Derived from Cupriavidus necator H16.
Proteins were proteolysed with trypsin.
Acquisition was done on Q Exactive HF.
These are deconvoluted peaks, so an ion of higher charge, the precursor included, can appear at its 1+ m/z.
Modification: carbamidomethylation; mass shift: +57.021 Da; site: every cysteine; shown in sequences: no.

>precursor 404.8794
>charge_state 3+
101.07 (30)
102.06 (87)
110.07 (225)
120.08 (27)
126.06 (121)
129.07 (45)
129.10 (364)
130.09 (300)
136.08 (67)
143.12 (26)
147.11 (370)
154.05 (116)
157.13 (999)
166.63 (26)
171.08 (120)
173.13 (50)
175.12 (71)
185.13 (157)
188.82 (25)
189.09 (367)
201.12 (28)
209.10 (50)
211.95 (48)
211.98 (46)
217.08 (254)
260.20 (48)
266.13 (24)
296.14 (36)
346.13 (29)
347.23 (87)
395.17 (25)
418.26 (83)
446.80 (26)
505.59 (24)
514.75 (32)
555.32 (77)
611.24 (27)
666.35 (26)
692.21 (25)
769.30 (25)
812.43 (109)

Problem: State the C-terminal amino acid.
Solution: K, that is, lysine.

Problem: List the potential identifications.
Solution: ALSEEQHASLK (confidence 99%)

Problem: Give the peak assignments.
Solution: a2 157.13 | y1 147.11 | int(SE-CO) 189.09 | y1-H2O 129.10 | y1-NH3 130.09 | int(SE) 217.08 | imm(H) 110.07 | b2 185.13 | y7 812.43 | imm(E) 102.06 | y3 347.23 | y4 418.26 | y5 555.32 | int(HA) 209.10 | y2 260.20 | int(HAS) 296.14 | y9++ 514.75 | imm(Q) 101.07 | int(SEE) 346.13 | y4-NH3++ 201.12 | y6-NH3 666.35 | int(EQH) 395.17 | int(QH) 266.13

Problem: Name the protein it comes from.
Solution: 3-oxoacyl-[acyl-carrier-protein] reductase (fabG, Q0K8M1), residues 196 to 206.

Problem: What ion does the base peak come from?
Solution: Peak at m/z 157.13, assigned a2: the first 2 residues (AL), charge 1+, minus CO.

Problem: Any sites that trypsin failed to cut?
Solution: No, none.